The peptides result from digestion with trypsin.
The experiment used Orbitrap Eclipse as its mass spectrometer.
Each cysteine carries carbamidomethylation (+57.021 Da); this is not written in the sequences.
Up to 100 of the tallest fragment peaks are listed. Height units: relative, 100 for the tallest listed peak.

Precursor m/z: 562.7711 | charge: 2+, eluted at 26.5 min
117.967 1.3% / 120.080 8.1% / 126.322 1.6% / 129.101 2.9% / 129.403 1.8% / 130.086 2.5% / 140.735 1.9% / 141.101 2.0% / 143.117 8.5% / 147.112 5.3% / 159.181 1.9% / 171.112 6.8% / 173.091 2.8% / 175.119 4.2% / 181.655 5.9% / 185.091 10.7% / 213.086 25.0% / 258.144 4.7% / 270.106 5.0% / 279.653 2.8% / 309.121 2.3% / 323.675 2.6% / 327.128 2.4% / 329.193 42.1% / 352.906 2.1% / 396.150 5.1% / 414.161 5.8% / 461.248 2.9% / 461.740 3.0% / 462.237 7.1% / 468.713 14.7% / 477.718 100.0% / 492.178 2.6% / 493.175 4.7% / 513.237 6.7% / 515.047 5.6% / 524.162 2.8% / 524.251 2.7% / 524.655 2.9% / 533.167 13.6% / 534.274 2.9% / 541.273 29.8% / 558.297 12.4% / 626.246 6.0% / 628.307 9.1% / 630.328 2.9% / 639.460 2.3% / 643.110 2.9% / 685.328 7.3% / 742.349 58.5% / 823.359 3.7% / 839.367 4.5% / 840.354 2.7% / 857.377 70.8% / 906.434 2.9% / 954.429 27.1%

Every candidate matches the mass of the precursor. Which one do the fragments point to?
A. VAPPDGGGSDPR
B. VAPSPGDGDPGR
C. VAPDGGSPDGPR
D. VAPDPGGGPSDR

C fits best. The counts of b and y ions that match are 6 for A, 7 for B, 11 for C and 7 for D.

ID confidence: secure, 99%
What each peak is: 143.12 a2, 171.11 b2, 175.12 y1, 185.09 int. SP, 213.09 int. PD, 327.13 int. PDGG, 329.19 y3, 414.16 int. PDGGS, 468.71 y10-18^2, 477.72 y10^2, 513.24 y11^2, 524.25 y5-17, 541.27 y5, 628.31 y6, 685.33 y7, 742.35 y8, 839.37 y9-18, 840.35 y9-17, 857.38 y9, 954.43 y10